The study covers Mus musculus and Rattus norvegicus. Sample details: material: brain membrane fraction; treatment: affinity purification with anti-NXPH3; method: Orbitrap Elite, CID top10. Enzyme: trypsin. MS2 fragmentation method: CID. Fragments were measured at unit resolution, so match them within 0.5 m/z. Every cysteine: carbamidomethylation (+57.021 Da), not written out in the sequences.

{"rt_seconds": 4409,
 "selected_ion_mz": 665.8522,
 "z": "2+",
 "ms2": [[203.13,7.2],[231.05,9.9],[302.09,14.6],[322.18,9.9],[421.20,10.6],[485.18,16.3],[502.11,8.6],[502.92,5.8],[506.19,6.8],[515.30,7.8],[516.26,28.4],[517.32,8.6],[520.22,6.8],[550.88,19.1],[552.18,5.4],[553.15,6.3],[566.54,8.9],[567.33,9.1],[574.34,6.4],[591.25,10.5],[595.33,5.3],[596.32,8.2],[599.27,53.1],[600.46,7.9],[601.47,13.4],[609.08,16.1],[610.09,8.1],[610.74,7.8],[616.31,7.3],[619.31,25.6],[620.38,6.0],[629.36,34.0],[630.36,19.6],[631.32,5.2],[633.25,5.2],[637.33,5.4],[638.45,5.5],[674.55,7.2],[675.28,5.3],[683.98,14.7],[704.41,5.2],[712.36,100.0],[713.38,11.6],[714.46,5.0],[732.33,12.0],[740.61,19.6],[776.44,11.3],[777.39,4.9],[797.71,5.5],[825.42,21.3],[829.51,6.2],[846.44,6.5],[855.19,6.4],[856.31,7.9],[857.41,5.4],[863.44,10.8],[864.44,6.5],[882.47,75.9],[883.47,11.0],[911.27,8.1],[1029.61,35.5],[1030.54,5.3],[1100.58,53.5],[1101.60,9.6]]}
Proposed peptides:
#1 VMAFGILNYFR, probability 0.99
PTMs: none
Precursor mass error: -0.4 ppm
Bond coverage: 9 of 10
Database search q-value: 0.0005
Fragment matches:
ion	m/z
y2	322.18
y3	485.18
y4	599.27
y5	712.36
y6	825.42
y7	882.47
y8	1029.61
y8^2	515.30
y9	1100.58
y9^2	550.88
y10^2	616.31
b2	231.05
b3	302.09
b5	506.19
b6	619.31
b7	732.33
b8	846.44
b8-NH3	829.51
a2	203.13
a4	421.20
a7	704.41
y4+i	600.46
b6+i	620.38
y5+i	713.38
y7+i	883.47
y8+i	1030.54
y9+i	1101.60